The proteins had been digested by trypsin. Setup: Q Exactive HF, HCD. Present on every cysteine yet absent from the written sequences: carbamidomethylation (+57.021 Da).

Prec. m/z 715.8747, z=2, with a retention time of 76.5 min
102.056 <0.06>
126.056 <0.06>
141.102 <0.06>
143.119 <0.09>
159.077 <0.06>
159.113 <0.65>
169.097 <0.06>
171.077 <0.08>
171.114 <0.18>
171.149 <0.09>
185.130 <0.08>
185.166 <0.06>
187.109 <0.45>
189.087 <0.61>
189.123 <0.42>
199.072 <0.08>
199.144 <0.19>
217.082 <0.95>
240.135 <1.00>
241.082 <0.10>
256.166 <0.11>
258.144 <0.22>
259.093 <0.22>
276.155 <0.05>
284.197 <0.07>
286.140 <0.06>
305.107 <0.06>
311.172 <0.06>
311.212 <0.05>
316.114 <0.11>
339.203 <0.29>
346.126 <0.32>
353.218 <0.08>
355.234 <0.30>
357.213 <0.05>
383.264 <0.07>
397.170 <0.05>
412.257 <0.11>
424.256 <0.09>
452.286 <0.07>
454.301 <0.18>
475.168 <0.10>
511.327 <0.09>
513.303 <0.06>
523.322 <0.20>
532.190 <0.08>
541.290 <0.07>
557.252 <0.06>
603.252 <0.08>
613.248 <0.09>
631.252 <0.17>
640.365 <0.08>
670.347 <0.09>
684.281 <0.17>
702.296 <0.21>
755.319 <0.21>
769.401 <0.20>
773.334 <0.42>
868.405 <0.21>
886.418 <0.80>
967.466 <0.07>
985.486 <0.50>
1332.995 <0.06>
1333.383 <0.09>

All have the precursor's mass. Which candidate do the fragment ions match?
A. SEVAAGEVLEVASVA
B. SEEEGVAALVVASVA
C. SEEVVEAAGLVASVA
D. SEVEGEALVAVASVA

SEEEGVAALVVASVA (B).

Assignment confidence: 0.99
Assigned peaks: [(189.123, "y2"), (276.155, "y3"), (217.082, "b2"), (346.126, "b3"), (475.168, "b4"), (532.190, "b5"), (631.252, "b6"), (702.296, "b7"), (773.334, "b8"), (886.418, "b9"), (985.486, "b10"), (171.114, "y2-H2O"), (258.144, "y3-H2O"), (199.072, "b2-H2O"), (613.248, "b6-H2O"), (684.281, "b7-H2O"), (755.319, "b8-H2O"), (868.405, "b9-H2O"), (967.466, "b10-H2O"), (189.087, "a2"), (159.077, "int AS"), (159.113, "int SV-CO"), (169.097, "int SV-H2O"), (171.149, "int VV-CO"), (185.130, "int AL"), (187.109, "int SV"), (199.144, "int VV"), (241.082, "int EE-H2O"), (256.166, "int AAL"), (259.093, "int EE"), (284.197, "int ALV"), (286.140, "int EGV"), (316.114, "int EEG"), (355.234, "int VAAL"), (357.213, "int VVAS"), (383.264, "int ALVV"), (102.056, "imm(E)")]